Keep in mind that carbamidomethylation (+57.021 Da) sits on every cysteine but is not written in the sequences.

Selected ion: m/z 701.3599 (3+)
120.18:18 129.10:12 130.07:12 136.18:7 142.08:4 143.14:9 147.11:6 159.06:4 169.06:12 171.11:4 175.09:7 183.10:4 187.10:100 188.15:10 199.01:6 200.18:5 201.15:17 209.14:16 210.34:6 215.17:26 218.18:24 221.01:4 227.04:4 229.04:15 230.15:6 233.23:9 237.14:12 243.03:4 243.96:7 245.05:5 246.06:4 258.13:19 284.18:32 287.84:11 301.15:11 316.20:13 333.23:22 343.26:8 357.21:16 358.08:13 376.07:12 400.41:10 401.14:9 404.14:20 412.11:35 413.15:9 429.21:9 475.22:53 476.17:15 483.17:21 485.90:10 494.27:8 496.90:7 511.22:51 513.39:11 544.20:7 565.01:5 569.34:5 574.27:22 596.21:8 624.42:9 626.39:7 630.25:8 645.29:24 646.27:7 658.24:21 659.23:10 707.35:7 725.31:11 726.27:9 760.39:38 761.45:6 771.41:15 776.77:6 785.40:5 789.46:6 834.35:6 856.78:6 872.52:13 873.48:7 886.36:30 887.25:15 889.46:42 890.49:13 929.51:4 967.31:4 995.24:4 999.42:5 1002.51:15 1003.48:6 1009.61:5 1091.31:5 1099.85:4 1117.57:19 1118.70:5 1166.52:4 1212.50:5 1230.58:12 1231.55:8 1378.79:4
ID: TLPADQVFLDLEDAVAADAK (99%)
Mods: none | Calculated mass: 2101.0579 Da | Precursor mass error: -0.0 ppm | Matched intensity: 49% | Backbone bonds with an ion: 15 of 19 | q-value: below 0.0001 | Measured neutral mass: 2101.058 Da
Peak labels: 147.11: y1+, 218.18: y2+, 333.23: y3+, 404.14: y4+, 475.22: y5+, 574.27: y6+, 287.84: y6++, 645.29: y7+, 760.39: y8+, 889.46: y9+, 1002.51: y10+, 1117.57: y11+, 1230.58: y12+, 215.17: b2+, 626.39: b6+, 725.31: b7+, 872.52: b8+, 129.10: y1-H2O+, 201.15: y2-NH3+, 316.20: y3-NH3+, 707.35: b7-H2O+, 187.10: a2+, 284.18: a3+, 120.18: Imm-F, 476.17: y5+ 13C, 646.27: y7+ 13C, 761.45: y8+ 13C, 873.48: b8+ 13C, 890.49: y9+ 13C, 1003.48: y10+ 13C, 1118.70: y11+ 13C, 1231.55: y12+ 13C

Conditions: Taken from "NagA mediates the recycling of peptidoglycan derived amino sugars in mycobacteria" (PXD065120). The sample is from Mycolicibacterium smegmatis. Sample conditions: material: whole cells; medium: Middlebrook 7H9; time: mid-exponential phase (OD600 0.8); genotype: nagA deletion mutant. For digestion, trypsin was used. Analysis was carried out on Orbitrap Fusion. Fragment m/z values are accurate only to about 0.5.